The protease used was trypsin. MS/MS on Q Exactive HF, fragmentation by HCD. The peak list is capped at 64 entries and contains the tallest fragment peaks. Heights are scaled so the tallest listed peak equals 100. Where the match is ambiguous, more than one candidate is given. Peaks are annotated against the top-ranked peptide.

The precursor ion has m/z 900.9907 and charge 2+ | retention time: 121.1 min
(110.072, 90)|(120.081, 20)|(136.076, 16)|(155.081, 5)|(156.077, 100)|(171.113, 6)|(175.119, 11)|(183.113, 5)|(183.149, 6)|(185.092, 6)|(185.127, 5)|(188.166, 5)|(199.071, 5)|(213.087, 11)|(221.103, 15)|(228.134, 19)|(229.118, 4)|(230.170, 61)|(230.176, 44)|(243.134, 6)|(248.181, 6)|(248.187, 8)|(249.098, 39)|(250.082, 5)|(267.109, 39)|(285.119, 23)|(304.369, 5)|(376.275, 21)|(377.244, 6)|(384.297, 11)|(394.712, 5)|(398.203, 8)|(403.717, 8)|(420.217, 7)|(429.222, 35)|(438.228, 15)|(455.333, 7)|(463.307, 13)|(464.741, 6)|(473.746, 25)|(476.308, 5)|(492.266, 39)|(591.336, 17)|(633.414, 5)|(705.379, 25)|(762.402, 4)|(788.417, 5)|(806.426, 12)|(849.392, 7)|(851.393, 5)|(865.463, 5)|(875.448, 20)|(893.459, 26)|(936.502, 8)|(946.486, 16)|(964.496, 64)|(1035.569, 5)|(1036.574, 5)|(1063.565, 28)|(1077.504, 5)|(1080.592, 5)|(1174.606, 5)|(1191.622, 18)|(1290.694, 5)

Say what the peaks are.
156.077 is y1, 285.119 is y2, 398.203 is y3, 492.266 is b2, 591.336 is b3, 705.379 is b4, 806.426 is b5, 893.459 is b6, 964.496 is b7, 1063.565 is b8, 1191.622 is b9, 1290.694 is b10, 267.109 is y2-H2O, 788.417 is b5-H2O, 875.448 is b6-H2O, 946.486 is b7-H2O, 1174.606 is b9-NH3, 865.463 is a6, 936.502 is a7, 1035.569 is a8, 171.113 is AV internal, 228.134 is VQ internal, 243.134 is IE internal, 110.072 is Imm-H, 120.081 is Imm-F, 230.170 is whole tag, 1036.574 is a8 isotope

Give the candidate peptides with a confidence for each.
1) [+229.1629]-FDVNTSAVQVLIEH [99%]

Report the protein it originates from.
Clathrin heavy chain 1 (CLTC, Q00610), residues 1075 to 1088.

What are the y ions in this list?
y1, y2 and y3.

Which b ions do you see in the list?
b2, b3, b4, b5, b6, b7, b8, b9 and b10.